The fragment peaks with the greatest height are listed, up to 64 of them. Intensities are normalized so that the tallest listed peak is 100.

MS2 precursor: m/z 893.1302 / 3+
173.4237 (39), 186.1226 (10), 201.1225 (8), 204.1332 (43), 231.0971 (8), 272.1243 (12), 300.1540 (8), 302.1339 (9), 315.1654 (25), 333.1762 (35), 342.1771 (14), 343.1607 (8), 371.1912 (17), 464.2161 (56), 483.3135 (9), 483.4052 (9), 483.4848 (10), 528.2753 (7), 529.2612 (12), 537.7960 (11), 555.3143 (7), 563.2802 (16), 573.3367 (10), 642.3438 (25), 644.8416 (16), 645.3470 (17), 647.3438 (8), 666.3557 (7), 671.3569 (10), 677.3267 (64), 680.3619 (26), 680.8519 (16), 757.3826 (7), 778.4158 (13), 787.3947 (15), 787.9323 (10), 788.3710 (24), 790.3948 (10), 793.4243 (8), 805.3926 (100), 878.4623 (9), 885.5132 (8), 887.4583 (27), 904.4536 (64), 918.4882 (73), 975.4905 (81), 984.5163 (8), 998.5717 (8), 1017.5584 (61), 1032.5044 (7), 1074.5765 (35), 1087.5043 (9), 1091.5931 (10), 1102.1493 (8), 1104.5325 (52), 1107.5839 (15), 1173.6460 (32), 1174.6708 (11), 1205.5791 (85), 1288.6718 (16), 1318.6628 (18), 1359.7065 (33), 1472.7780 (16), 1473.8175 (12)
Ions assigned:
| m/z | ion |
|---|---|
| 805.3926 | y7 |
| 1205.5791 | y11 |
| 975.4905 | y9 |
| 918.4882 | b8 |
| 904.4536 | y8 |
| 677.3267 | y6 |
| 1017.5584 | b9 |
| 464.2161 | y4 |
| 1104.5325 | y10 |
| 204.1332 | y2 |
| 333.1762 | y3 |
| 1074.5765 | b10 |
| 1359.7065 | b13 |
| 1173.6460 | b11 |
| 887.4583 | b17²⁺ |
| 680.3619 | b13²⁺ |
| 315.1654 | y3-H2O |
| 642.3438 | b6 |
| 788.3710 | b7-NH3 |
| 1318.6628 | y12 |
| 645.3470 | b12²⁺ 13C |
| 371.1912 | internal-VGVD |
| 1288.6718 | b12 |
| 563.2802 | y5 |
| 644.8416 | b12²⁺ |
| 787.3947 | b7-H2O |
| 1107.5839 | b21²⁺ |
| 342.1771 | internal-VQN |
| 778.4158 | b15-H2O²⁺ |
| 272.1243 | internal-GVD |
| 529.2612 | b5 |
| 537.7960 | b10²⁺ |
| 671.3569 | b13-H2O²⁺ |
| 186.1226 | y2-H2O |
| 302.1339 | internal-TEA |
| 1087.5043 | y10-NH3 |
| 878.4623 | b17-H2O²⁺ |
| 300.1540 | internal-DAL |
| 343.1607 | internal-GVDA |
| 231.0971 | internal-TE |
Putative peptide: KVGEDIYIVGVDALTEAVQNVMEGK
Match confidence: very high
Also possible: none in contention
Monoisotopic mass: 2676.3680 Da | Share of listed intensity explained: 82% | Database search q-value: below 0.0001 | Protein's organism: [Clostridium] asparagiforme | Stretches of unproven order: K1-D5, Y7-I8, G24-K25

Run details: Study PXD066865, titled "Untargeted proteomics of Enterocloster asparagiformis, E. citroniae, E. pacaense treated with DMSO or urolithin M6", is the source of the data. The sample: material: cell lysate; treatment: vehicle (DMSO); time: 4 h. Peptides were produced with trypsin as the protease. Instrument of acquisition: Orbitrap Fusion.